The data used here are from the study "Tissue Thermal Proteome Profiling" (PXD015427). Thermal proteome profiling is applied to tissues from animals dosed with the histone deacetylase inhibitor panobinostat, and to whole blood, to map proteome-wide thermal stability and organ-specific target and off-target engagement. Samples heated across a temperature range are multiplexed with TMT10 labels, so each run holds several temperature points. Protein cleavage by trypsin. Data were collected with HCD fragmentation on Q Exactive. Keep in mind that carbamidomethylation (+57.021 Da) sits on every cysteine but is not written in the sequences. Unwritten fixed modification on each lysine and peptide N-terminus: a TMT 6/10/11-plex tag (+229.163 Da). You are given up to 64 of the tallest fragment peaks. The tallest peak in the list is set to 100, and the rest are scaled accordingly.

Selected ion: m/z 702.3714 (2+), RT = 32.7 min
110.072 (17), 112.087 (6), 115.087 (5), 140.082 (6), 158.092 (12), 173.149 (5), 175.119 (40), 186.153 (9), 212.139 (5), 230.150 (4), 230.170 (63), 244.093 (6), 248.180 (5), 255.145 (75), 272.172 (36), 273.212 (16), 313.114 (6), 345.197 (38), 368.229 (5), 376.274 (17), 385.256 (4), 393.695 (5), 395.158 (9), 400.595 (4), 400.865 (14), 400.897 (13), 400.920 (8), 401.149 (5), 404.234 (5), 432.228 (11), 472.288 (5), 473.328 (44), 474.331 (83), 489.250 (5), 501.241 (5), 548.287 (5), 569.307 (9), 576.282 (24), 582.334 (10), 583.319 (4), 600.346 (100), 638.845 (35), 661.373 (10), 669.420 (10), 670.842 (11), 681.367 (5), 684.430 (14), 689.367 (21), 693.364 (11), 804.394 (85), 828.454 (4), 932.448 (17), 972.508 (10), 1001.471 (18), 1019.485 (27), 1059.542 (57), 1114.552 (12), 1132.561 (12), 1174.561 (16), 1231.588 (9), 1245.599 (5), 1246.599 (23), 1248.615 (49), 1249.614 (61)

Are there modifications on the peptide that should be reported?
No, nothing to report.

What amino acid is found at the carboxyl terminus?
That is arginine (R).

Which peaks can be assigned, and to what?
175.119 [y1 +R], 272.172 [y2 +P], 385.256 [y3 +L], 472.288 [y4 +S], 600.346 [y5 +Q], 828.454 [y7 +LD], 972.508 [y9 +GS], 1059.542 [y10 +S], 345.197 [b1 +D], 432.228 [b2 +S], 489.250 [b3 +G], 576.282 [b4 +S], 689.367 [b5 +L], 804.394 [b6 +D], 932.448 [b7 +Q], 1019.485 [b8 +S], 1132.561 [b9 +L], 158.092 [y1-NH3], 255.145 [y2-NH3], 368.229 [y3-NH3], 582.334 [y5-H2O], 583.319 [y5-NH3], 1001.471 [b8-H2O], 1114.552 [b9-H2O], 404.234 [a2], 548.287 [a4], 661.373 [a5], 693.364 [p-H2O²⁺], 244.093 [int(DQ)], 112.087 [imm R-NH3], 230.170 [cleaved tag]

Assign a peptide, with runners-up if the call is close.
DSGSLDQSLPR (confidence 0.99)